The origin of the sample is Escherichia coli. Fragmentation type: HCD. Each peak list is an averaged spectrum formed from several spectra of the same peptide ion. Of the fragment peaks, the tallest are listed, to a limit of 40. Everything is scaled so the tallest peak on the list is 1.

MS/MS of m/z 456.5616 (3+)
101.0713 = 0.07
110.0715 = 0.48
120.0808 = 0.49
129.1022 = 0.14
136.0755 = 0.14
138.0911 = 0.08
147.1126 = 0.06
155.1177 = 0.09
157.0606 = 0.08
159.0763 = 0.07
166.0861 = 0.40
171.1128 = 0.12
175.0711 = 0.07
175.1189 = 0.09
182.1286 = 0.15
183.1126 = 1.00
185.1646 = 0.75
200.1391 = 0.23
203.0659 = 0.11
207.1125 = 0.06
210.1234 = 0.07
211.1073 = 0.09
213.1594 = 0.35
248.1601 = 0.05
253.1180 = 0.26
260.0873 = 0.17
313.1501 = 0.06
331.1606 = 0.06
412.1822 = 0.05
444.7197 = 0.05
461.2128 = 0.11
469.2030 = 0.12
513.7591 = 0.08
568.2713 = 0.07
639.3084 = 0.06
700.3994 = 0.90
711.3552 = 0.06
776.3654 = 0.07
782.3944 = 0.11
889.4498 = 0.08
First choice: QVSDGVAHIHASF
Reliability: 0.90
Molecular formula: C60H90N18O19; Theoretical neutral mass: 1366.6630 Da
Fragment matches:
101.0713  a1
110.0715  Imm-H
120.0808  Imm-F
166.0861  y1
200.1391  a2
210.1234  b2-H2O
211.1073  b2-NH3
253.1180  y2
260.0873  int(SDG)
412.1822  b4-H2O
461.2128  y4
469.2030  b5-H2O
513.7591  b10-H2O(2+)
568.2713  b6-H2O
639.3084  b7-H2O
711.3552  y6
776.3654  b8-H2O
782.3944  y7
889.4498  b9-H2O